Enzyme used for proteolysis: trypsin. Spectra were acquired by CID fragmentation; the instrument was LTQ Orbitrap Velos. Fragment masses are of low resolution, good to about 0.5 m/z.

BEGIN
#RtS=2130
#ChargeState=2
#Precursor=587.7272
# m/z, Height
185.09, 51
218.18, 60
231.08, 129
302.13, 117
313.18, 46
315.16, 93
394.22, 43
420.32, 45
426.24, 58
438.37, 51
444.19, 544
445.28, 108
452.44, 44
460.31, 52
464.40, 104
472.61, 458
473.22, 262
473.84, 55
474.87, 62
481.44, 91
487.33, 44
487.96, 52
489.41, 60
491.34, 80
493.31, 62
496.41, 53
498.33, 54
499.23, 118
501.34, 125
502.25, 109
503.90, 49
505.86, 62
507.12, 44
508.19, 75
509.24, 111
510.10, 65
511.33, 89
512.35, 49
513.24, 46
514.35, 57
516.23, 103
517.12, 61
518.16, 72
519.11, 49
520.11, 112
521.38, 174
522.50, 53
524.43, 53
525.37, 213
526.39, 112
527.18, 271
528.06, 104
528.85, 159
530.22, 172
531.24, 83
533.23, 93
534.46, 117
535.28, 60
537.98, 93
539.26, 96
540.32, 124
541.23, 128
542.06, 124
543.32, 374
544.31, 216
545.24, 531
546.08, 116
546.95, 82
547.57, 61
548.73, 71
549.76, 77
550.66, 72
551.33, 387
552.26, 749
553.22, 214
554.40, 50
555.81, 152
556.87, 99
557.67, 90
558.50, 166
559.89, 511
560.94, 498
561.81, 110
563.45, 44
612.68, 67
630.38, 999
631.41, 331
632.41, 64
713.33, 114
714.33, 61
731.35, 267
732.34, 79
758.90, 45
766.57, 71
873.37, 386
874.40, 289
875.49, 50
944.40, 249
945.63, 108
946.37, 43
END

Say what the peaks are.
y2: 218.18
b2: 231.08
b3: 302.13
y4-18: 426.24
y4: 444.19
y4+i: 445.28
y7^2: 472.61
b4-18: 527.18
b4-18+i: 528.06
y8^2: 530.22
b4: 545.24
b4+i: 546.08
y5: 630.38
y5+i: 631.41
b5: 731.35
b5+i: 732.34
y6: 873.37
y7: 944.40

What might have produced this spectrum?
DDAY[Phospho]WPEAK
Reliability: very high, 99%
Lower-ranked matches: n/a

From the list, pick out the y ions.
y2, y4, y5, y6, y7 and y8.

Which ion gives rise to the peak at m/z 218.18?
The ion y2 gives the peak at m/z 218.18; it corresponds to the last 2 residues (AK), charge 1+.

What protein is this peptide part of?
Scaffold attachment factor B1 (SAFB, Q15424), residues 720 to 728.